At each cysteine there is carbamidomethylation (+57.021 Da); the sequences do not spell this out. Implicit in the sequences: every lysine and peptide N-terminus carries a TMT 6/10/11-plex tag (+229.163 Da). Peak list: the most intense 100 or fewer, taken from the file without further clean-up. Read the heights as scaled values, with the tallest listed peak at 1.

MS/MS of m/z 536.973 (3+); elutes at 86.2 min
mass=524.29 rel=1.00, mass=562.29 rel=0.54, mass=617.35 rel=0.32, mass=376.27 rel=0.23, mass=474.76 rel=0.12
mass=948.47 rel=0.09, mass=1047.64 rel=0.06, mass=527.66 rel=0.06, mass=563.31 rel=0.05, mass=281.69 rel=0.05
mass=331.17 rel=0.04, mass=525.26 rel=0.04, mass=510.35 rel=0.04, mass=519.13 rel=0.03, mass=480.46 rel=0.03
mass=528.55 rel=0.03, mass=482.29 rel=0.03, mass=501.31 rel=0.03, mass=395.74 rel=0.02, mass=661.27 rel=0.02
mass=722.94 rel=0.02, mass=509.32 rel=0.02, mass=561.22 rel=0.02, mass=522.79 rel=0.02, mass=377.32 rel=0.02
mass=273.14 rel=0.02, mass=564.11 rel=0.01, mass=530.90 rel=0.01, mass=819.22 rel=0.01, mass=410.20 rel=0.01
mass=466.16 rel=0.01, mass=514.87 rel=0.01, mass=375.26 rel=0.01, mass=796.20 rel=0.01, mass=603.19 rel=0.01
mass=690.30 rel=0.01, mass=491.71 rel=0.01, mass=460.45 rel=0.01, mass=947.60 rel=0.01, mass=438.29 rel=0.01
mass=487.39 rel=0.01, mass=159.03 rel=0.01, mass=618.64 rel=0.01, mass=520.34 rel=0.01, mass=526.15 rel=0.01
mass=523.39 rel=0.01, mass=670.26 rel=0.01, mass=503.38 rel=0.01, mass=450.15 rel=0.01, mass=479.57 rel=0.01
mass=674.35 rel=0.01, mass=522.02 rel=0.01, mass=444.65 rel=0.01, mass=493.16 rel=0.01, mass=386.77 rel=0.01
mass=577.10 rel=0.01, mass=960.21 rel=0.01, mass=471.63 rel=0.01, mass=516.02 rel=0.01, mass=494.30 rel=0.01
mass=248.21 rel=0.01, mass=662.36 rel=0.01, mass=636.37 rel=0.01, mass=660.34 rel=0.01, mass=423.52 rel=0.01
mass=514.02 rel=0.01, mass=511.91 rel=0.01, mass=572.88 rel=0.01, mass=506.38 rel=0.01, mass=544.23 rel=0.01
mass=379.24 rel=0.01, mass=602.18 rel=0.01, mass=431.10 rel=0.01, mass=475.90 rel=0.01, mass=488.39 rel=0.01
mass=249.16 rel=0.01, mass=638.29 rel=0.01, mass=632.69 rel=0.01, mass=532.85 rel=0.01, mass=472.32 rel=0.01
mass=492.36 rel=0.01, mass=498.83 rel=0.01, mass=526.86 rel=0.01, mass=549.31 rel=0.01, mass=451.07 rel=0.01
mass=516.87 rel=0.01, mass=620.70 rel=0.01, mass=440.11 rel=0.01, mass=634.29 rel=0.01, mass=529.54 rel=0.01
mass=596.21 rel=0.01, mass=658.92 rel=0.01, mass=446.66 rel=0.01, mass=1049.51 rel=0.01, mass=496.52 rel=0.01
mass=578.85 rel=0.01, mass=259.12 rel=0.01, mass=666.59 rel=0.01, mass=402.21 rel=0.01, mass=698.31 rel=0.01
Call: EAFLEEVWK
Confidence: 99%
Mods: only the fixed ones | Chemical formula: C71[13C]8H119N13[15N]2O20 | Calculated mass: 1607.8965 Da | From protein: Valine--tRNA ligase (Vars1, Q9Z1Q9) | Precursor neutral mass: 1607.897 Da | Stretches of unproven order: E1-E5
Explained peaks: y1 (376.27); y2 (562.29); y2^2 (281.69); y4^2 (395.74); b6 (948.47); b6^2 (474.76); b7 (1047.64); b7^2 (524.29); b8^2 (617.35); y1 iso1 (377.32); y2 iso1 (563.31)

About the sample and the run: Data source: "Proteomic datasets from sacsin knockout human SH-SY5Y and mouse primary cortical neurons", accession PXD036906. The sample material stems from Mus musculus. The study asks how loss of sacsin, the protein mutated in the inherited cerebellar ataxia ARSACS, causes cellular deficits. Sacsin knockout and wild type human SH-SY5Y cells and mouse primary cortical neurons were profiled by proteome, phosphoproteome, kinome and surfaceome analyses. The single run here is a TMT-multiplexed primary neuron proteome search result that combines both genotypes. The enzyme used for digestion was trypsin. MS/MS fragmentation: CID. Fragments were measured at unit resolution, so match them within 0.5 m/z.